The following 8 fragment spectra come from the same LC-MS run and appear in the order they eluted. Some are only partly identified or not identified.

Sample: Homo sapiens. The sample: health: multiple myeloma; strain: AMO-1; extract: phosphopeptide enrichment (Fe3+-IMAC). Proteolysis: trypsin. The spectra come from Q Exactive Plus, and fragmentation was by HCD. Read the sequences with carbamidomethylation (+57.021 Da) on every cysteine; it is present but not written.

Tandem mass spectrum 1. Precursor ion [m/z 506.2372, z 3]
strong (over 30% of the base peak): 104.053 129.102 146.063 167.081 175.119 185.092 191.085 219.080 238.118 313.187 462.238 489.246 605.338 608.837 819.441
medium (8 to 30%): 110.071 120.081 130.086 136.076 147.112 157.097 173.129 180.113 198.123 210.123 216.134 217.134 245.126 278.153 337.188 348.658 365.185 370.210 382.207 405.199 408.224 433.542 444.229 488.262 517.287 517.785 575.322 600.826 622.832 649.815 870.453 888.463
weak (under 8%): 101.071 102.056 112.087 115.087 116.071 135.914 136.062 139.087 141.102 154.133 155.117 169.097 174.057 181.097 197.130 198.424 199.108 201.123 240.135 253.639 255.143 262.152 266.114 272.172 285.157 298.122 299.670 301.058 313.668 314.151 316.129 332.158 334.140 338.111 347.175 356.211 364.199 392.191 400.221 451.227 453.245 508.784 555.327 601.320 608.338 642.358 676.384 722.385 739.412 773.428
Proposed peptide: MSPSKS[Phospho]PFLPSMK (secure, 98%)
Mods: phosphorylation on S6
Calculated mass: 1515.6867 Da
Mass error: +2.0 ppm
Neutral mass: 1515.690 Da
Order taken from the database: M1-S2, S4-S6
Peak assignments:
104.053  immonium M
120.081  immonium F
129.102  y1-H2O
130.086  y1-NH3
147.112  y1
191.085  a2
219.080  b2
278.153  y2
298.122  b3-H2O
313.187  internal PSK
316.129  b3
347.175  y3-H2O
365.185  y3
400.221  internal SPSK
433.542  y11^3
444.229  y4-H2O
462.238  y4
508.784  y9-H3PO4^2
575.322  y5
600.826  y11-H3PO4^2
649.815  y11^2
722.385  y6
819.441  y7
888.463  y8-H3PO4

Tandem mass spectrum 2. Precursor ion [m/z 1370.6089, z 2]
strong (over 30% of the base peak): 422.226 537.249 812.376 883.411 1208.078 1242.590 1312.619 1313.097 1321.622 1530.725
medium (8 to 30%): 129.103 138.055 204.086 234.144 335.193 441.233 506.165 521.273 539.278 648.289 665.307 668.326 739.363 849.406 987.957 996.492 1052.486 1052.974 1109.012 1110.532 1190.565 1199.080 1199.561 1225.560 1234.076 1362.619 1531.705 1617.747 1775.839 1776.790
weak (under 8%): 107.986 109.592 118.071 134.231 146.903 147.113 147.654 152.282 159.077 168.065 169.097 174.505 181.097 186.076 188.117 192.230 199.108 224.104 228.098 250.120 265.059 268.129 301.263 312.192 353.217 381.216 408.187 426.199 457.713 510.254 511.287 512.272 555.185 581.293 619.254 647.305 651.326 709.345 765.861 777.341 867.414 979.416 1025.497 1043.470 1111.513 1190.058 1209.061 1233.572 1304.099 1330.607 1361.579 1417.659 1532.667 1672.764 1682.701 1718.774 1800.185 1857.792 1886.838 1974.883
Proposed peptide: SAS[Phospho]PTIEAQGTSPAHDNIAFQDSTSK (probable, 95%)
Mods: phosphorylation on S3
Calculated mass: 2739.2025 Da
Mass error: +0.3 ppm
Neutral mass: 2739.203 Da
Order taken from the database: S1-A2, P4-T5, A8-Q9, P13-A14
Peak assignments:
129.103  y1-H2O
147.113  y1
159.077  b2
169.097  internal PA
181.097  internal PT-H2O
199.108  internal PT
228.098  b3-H3PO4
234.144  y2
265.059  internal S[Phospho]P
312.192  internal PTI
335.193  y3
422.226  y4
426.199  b5-H3PO4
441.233  internal PTIE
506.165  b5-H2O
512.272  internal PTIEA
537.249  y5
539.278  b6-H3PO4
619.254  b6-H2O
647.305  y6-H2O
648.289  y6-NH3
665.307  y6
668.326  b7-H3PO4
709.345  b15-H3PO4^2
739.363  b8-H3PO4
765.861  y14^2
812.376  y7
867.414  b9-H3PO4
883.411  y8
987.957  y19^2
996.492  y9
1025.497  b11-H3PO4
1043.470  y20-H2O^2
1052.486  y20^2
1109.012  y21^2
1110.532  y10
1199.080  y23-H2O^2
1199.561  y23-NH3^2
1208.078  y23^2
1225.560  y11
1242.590  y24-H3PO4^2
1321.622  precursor-H3PO4^2
1361.579  precursor-H2O^2
1362.619  y12
1417.659  b15-H3PO4
1530.725  y14
1617.747  y15
1718.774  y16
1775.839  y17
1857.792  b18
1886.838  y18-NH3
1974.883  y19

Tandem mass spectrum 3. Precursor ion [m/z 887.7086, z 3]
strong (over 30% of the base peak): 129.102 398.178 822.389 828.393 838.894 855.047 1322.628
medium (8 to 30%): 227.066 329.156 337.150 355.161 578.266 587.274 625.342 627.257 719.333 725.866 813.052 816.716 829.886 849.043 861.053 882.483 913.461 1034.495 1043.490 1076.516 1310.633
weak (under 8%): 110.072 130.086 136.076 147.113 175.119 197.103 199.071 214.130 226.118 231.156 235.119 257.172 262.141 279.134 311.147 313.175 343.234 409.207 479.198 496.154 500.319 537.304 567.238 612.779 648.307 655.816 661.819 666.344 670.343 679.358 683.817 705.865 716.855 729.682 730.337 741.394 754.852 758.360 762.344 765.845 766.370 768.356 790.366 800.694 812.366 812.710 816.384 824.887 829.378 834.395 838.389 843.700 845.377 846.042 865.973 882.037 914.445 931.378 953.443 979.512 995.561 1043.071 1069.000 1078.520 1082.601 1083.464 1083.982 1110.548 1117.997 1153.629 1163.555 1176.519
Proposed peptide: GRDS[Phospho]PYQSRGS[Phospho]PHYFSPFRPY (favoured, 80%); or GRDS[Phospho]PYQS[Phospho]RGSPHYFSPFRPY (outside chance, 10%)
The site of the modification is ambiguous.
Neutral mass: 2660.104 Da
Peak assignments (best match):
110.072  immonium H
136.076  immonium Y
197.103  b2-NH3
214.130  b2
279.134  y2
311.147  b3-H2O
329.156  b3
398.178  b4-H3PO4
496.154  b4
627.257  b11-H3PO4^2
655.816  y10^2
679.358  y5
855.047  precursor-H3PO4^3
882.037  precursor-NH3^3
913.461  y7
1034.495  y17-H3PO4^2
1076.516  y8
1083.464  y17^2
1117.997  y18-H3PO4^2
1310.633  y10

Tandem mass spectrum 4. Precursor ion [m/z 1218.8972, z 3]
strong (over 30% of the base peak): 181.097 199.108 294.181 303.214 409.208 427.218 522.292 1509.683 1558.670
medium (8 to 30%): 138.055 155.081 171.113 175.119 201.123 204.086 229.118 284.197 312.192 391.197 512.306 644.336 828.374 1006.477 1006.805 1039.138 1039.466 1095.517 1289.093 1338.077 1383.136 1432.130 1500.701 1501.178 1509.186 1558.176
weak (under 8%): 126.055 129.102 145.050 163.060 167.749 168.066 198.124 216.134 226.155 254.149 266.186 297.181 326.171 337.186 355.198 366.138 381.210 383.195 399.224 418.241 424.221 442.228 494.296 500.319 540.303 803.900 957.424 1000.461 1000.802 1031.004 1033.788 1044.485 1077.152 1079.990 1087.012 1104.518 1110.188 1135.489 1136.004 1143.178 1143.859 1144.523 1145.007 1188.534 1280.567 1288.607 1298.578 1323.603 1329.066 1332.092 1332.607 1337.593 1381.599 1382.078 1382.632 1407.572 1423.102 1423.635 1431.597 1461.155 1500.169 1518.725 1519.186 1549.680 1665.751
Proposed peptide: DLPTIPGVTSPSSDEPPMEASQSHLRNS[Phospho]PEDKR (favoured, 65%); or DLPTIPGVTSPSSDEPPMEASQS[Phospho]HLRNSPEDKR (outside chance, 15%); or DLPTIPGVTSPSSDEPPMEAS[Phospho]QSHLRNSPEDKR (outside chance, 10%)
The site of the modification is ambiguous.
Neutral mass: 3653.670 Da
Peak assignments (best match):
155.081  internal PG
171.113  internal PT-CO
175.119  y1
181.097  internal PT-H2O
199.108  internal PT
201.123  a2
229.118  b2
254.149  internal PGV
294.181  internal LPT-H2O
303.214  y2
312.192  internal LPT
326.171  b3
355.198  internal PGVT
399.224  a4
409.208  b4-H2O
418.241  y3
427.218  b4
442.228  internal PGVTS
512.306  a5
522.292  b5-H2O
540.303  b5
644.336  y5
803.900  y14-H3PO4^2
1031.004  y18-H3PO4^2
1079.990  y18^2
1095.517  y19-H3PO4^2
1136.004  y19-NH3^2
1329.066  y23-NH3^2
1337.593  y23^2
1382.632  y25-H3PO4^2
1383.136  y25-H3PO4^2 13C
1423.102  y25-NH3^2
1549.680  y28-NH3^2

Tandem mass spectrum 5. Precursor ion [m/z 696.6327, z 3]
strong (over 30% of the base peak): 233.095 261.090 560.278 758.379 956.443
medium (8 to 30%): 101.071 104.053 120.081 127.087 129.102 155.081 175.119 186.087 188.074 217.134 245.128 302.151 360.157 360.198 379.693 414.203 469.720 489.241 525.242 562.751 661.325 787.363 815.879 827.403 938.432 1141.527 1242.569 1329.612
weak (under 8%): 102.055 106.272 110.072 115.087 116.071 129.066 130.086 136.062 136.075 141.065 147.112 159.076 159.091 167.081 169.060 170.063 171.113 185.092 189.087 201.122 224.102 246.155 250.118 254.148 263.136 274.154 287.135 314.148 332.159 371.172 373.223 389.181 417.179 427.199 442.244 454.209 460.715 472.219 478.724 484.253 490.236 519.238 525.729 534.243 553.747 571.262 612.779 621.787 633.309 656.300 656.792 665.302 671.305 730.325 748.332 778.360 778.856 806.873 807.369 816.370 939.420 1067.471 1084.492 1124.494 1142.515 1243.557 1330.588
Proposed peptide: MEVGPFSTGQES[Phospho]PTAENAR (secure, 99%)
Mods: phosphorylation on S12
Calculated mass: 2086.8667 Da
Mass error: +4.6 ppm
Neutral mass: 2086.876 Da
Order taken from the database: M1-E2, P5-S7, T8-S12
Peak assignments:
101.071  immonium Q
102.055  immonium E
104.053  immonium M
120.081  immonium F
127.087  internal GP-CO
141.065  internal TG-H2O
155.081  internal GP
159.076  internal TG
175.119  y1
186.087  internal GQ
189.087  internal ST
217.134  internal PF-CO
233.095  a2
245.128  internal PF
246.155  y2
254.148  internal VGP
261.090  b2
287.135  internal TGQ
302.151  internal GPF
332.159  a3
360.157  b3
360.198  y3
379.693  y7^2
389.181  internal GPFS
414.203  y8-H3PO4^2
417.179  b4
472.219  y4-NH3
478.724  y9-H3PO4^2
489.241  y4
560.278  y5
571.262  y11-H3PO4^2
621.787  y12-H3PO4^2
661.325  y6
665.302  y13-H3PO4^2
730.325  b7-H2O
748.332  b7
758.379  y7
787.363  y15-H3PO4^2
815.879  y16-H3PO4^2
827.403  y8-H3PO4
956.443  y9-H3PO4
1084.492  y10-H3PO4
1141.527  y11-H3PO4
1242.569  y12-H3PO4
1329.612  y13-H3PO4

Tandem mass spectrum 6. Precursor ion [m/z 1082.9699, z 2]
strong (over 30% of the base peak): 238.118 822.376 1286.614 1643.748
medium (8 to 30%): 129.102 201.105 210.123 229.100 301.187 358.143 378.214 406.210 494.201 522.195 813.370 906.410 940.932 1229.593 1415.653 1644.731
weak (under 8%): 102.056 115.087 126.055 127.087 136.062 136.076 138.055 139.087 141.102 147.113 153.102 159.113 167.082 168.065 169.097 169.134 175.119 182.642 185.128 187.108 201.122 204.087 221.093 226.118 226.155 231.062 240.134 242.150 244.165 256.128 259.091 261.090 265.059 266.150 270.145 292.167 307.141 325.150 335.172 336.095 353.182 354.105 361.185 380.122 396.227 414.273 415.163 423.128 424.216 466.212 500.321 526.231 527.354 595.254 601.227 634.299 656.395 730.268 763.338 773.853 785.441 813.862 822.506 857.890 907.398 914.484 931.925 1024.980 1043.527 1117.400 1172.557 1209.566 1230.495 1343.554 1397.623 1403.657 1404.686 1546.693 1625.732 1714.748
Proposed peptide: VSS[Phospho]PAPMEGGEEEEELLGPK (secure, 99%)
Mods: phosphorylation on S3
Calculated mass: 2163.9283 Da
Mass error: -1.4 ppm
Neutral mass: 2163.925 Da
Order taken from the database: V1-S2
Peak assignments:
102.056  immonium E
129.102  y1-H2O
147.113  y1
159.113  a2
169.097  b2-H2O
187.108  b2
201.105  internal PM-CO
226.155  y2-H2O
229.100  internal PM
244.165  y2
256.128  b3-H3PO4
259.091  internal EE
261.090  internal ME
265.059  internal S[Phospho]P
266.150  internal PAP
301.187  y3
336.095  b3-H2O
353.182  b4-H3PO4
354.105  b3
358.143  internal PME
414.273  y4
415.163  internal PMEG
423.128  internal SS[Phospho]PA
424.216  b5-H3PO4
494.201  a5
522.195  b5
526.231  internal PAPME
527.354  y5
601.227  internal PMEGGE
656.395  y6
773.853  y14^2
785.441  y7
813.370  y15-H2O^2
813.862  y15-NH3^2
822.376  y15^2
857.890  y16^2
914.484  y8
940.932  y18-H3PO4^2
1043.527  y9
1172.557  y10
1229.593  y11
1286.614  y12
1415.653  y13
1546.693  y14
1625.732  y15-H2O
1643.748  y15

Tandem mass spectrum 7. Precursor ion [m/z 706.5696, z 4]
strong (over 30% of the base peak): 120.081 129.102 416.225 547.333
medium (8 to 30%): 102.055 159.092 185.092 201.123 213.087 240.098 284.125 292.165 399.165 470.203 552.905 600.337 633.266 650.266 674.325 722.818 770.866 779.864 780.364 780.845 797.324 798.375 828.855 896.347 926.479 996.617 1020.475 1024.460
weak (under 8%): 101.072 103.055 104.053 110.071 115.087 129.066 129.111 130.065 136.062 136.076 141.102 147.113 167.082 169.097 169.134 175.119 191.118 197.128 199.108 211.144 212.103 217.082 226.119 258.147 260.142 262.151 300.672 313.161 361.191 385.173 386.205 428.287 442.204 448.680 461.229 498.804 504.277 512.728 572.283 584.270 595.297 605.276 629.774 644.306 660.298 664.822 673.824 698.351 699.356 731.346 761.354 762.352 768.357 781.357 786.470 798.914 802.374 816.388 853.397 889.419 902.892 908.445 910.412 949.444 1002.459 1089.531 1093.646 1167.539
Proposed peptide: MKTPADTGFAFPDWAYKPESS[Phospho]PGSR (favoured, 75%); or MKTPADTGFAFPDWAYKPES[Phospho]SPGSR (outside chance, 25%)
The site of the modification is ambiguous.
Neutral mass: 2822.249 Da
Peak assignments (best match):
102.055  immonium E
104.053  immonium M
120.081  immonium F
136.076  immonium Y
141.102  internal PA-CO
159.092  immonium W
169.097  internal PA
175.119  y1
185.092  internal PD-CO
199.108  internal TP
213.087  internal PD
217.082  internal DT
260.142  b2
262.151  y2
284.125  internal PAD
292.165  internal YK
361.191  b3
385.173  internal TPAD
399.165  internal PDW
416.225  y4
448.680  y8^2
470.203  internal PDWA
512.728  y9^2
552.905  y14^3
572.283  y6-H3PO4
584.270  b11^2
629.774  y11^2
633.266  internal PDWAY
644.306  b6
673.824  y12-H3PO4^2
674.325  y12-H3PO4^2 13C
722.818  y12^2
731.346  y13-H3PO4^2
779.864  y14-H3PO4^2
780.364  y14-H3PO4^2 13C
798.375  y8-H3PO4
802.374  b8
828.855  y14^2
853.397  y15-H3PO4^2
896.347  y8
926.479  y9-H3PO4
949.444  b9
1002.459  b10-H2O
1020.475  b10
1024.460  y9
1089.531  y10-H3PO4
1167.539  b11

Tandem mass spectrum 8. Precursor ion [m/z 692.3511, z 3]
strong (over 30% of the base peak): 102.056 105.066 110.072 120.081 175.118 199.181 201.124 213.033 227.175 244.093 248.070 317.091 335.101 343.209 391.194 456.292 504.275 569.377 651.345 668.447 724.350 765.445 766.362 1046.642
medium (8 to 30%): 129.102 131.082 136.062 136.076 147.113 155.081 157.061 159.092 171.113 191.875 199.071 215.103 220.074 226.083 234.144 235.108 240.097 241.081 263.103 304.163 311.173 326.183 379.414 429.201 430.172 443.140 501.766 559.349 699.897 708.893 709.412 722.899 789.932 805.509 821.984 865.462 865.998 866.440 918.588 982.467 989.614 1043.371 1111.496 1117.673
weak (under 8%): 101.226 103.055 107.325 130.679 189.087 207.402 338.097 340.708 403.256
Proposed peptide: SCSLLS[Phospho]TEAGALHVLLPAR (probable, 85%); or SCSLLST[Phospho]EAGALHVLLPAR (outside chance, 15%)
The site of the modification is ambiguous.
Mods: phosphorylation on S6
Calculated mass: 2074.0282 Da
Mass error: +1.6 ppm
Neutral mass: 2074.031 Da
Order taken from the database: S1-C2, L4-E8, P17-A18
Peak assignments (best match):
102.056  immonium E
110.072  immonium H
175.118  y1
220.074  a2
248.070  b2
317.091  b3-H2O
326.183  y3-NH3
335.101  b3
343.209  y3
403.256  y7^2
430.172  b4-H2O
456.292  y4
559.349  y11^2
569.377  y5
668.447  y6
708.893  y14-H3PO4^2
765.445  y15-H3PO4^2
805.509  y7
821.984  y16-H3PO4^2
918.588  y8
989.614  y9
1046.642  y10
1117.673  y11